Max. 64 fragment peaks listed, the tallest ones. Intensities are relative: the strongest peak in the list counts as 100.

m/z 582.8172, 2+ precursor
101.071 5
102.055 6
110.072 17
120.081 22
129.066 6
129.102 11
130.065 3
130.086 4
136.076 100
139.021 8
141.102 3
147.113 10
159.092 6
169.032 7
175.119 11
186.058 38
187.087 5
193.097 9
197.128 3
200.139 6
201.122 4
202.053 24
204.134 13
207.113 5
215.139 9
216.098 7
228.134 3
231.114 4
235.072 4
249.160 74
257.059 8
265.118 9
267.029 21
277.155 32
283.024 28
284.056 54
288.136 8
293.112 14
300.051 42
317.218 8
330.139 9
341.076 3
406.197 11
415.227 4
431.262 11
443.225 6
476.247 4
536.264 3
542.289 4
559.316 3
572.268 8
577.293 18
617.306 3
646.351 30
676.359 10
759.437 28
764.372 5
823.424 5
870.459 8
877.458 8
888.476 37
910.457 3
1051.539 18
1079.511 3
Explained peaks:
101.071  Imm-Q
102.055  Imm-E
129.102  y1-H2O
130.086  y1-NH3
136.076  Imm-Y
147.113  y1
200.139  int. NI-CO
201.122  int. IS
204.134  y2
216.098  int. SQ
228.134  int. NI
249.160  a2
265.118  int. YE-CO
277.155  b2
293.112  int. YE
317.218  y3
330.139  int. SQN
406.197  b3
431.262  y4
443.225  int. ISQN
542.289  y5-NH3
559.316  y5
646.351  y6
759.437  y7
870.459  y8-H2O
888.476  y8
1051.539  y9
Interpretation: IYEISQNIGK
Confidence: 0.99
Calculated monoisotopic mass: 1163.6186 Da
Precursor mass error: +1.0 ppm
Share of listed intensity explained: 53%
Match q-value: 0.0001
Organism: Danio rerio
Measured neutral mass: 1163.620 Da

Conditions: Sample source (organism): Danio rerio. The sample: material: larval heads. Protease used: trypsin. The mass spectrometer used for acquisition was Q Exactive. Peaks come from MaxQuant's processed lists, in which most multiply charged fragments are given as 1+.